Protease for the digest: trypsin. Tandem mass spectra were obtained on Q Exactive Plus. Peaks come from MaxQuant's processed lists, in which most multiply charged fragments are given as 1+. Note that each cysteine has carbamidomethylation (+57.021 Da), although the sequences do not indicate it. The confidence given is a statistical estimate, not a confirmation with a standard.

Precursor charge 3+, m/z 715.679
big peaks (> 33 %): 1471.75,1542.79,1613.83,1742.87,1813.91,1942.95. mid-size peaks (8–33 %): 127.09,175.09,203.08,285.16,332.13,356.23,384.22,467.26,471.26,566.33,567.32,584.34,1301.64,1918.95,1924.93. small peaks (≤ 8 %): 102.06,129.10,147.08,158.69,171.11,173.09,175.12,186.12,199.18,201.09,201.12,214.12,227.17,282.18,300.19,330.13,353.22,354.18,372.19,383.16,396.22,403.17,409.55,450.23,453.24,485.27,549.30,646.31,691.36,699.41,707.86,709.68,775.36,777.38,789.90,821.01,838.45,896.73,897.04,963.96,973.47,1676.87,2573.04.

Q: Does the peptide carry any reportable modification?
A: No modification to report.

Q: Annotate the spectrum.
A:
  175.12 y1
  646.31 y6
  775.36 y7
  1301.64 y11
  1471.75 y13
  1542.79 y14
  1613.83 y15
  1742.87 y16
  1813.91 y17
  1942.95 y18
  203.08 b2
  332.13 b3
  403.17 b4
  1924.93 y18-H2O
  175.09 a2
  709.68 prec-H2O+++
  171.11 int(GL)
  173.09 int(EA-CO)
  201.09 int(EA)
  214.12 int(AAA)
  330.13 int(EAE)
  102.06 E immonium

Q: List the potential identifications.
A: AMEAEAAGLREQLEEEAAAR
Certainty: 99%

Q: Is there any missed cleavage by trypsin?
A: After R10; 1 in total.

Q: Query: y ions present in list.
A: y1, y6, y7, y11, y13, y14, y15, y16, y17 and y18.

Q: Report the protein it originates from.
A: Myosin-14 (MYH14, Q7Z406), residues 1357 to 1376.